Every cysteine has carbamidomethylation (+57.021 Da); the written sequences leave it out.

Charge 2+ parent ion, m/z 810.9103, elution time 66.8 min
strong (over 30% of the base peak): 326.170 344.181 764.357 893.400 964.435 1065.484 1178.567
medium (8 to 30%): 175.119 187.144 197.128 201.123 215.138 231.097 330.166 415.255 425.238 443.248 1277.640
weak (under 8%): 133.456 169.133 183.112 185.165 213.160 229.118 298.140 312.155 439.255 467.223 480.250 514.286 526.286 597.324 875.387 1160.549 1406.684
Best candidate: no reliable match

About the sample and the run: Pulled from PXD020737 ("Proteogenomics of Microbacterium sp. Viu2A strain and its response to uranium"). Organism: Microbacterium sp. Experimental condition: strain: Viu2A. Enzymatic digestion was performed using trypsin. Source instrument: Q Exactive HF.